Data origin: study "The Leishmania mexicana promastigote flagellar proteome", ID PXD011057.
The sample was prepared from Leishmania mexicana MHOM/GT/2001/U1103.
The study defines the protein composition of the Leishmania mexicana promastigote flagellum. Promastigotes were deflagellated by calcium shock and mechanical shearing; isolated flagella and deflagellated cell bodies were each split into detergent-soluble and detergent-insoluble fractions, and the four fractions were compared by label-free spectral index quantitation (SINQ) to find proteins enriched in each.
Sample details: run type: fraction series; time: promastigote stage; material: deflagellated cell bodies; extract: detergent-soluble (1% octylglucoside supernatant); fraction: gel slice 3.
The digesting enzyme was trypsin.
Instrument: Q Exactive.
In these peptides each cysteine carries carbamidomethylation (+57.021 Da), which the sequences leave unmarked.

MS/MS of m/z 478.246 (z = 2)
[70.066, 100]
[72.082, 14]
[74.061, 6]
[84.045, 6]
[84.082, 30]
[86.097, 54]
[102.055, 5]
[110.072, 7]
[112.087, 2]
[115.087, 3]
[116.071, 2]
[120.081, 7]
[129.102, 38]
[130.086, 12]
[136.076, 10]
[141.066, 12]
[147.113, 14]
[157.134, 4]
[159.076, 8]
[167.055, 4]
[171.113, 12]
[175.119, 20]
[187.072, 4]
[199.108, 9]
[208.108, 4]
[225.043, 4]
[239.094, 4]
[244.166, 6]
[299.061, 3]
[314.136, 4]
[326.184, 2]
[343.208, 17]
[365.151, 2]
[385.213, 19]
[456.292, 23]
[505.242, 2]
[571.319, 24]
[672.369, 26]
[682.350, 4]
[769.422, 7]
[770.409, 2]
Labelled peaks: y1 175.119, y3 343.208, y4 456.292, y5 571.319, y6 672.369, y7 769.422, y7++ 385.213, b2 187.072, y3-NH3 326.184, a2 159.076, internal-PT-CO 171.113, internal-PT 199.108, internal-DPT 314.136, immonium P 70.066, immonium T 74.061, immonium L/I 86.097, immonium R-NH3 112.087
Peptide candidates: {"ADPTDLPAR": "near certain, 99%"}
Mods: none
Matched intensity: 63%
Backbone bonds with an ion: 6 of 8
From protein: Aminopeptidase (LMXM_08_29_2240, E9ALJ9)
Residues: 704-712
Residues the ladder does not order: A1-D2, P7-A8